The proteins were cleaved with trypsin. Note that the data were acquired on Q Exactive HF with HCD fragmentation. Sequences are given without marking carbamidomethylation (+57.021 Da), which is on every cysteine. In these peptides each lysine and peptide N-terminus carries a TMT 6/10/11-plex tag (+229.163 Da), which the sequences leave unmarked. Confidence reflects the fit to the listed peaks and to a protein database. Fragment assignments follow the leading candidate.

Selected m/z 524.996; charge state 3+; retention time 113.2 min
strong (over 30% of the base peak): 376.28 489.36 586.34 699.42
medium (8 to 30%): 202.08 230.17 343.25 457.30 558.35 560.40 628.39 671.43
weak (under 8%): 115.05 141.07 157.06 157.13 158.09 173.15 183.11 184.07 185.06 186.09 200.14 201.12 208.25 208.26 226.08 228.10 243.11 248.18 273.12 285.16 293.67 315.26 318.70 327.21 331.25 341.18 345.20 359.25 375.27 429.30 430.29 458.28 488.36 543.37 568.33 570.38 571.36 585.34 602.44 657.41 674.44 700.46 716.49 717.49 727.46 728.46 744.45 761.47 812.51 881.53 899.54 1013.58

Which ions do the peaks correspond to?
158.09 int. NA-CO; 183.11 int. LS-H2O; 184.07 int. SN-H2O; 186.09 int. NA; 201.12 int. LS; 202.08 int. SN; 230.17 tag ion; 273.12 int. SNA; 315.26 a1; 343.25 b1; 359.25 y1-NH3; 376.28 y1; 429.30 a2; 457.30 b2; 489.36 y2; 543.37 y3-NH3; 558.35 a3; 560.40 y3; 568.33 b3-H2O; 586.34 b3; 657.41 y4-NH3; 671.43 a4; 674.44 y4; 699.42 b4; 744.45 y5-NH3; 761.47 y5; 812.51 b5; 881.53 b6-H2O; 899.54 b6; 1013.58 b7

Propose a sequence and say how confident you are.
INEILSNALK
Match probability: 0.99

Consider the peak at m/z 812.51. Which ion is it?
For m/z 812.51, the assignment is b5: the first 5 residues (INEIL), charge 1+.

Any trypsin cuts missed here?
No site was missed.

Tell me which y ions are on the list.
y1, y2, y3, y4 and y5.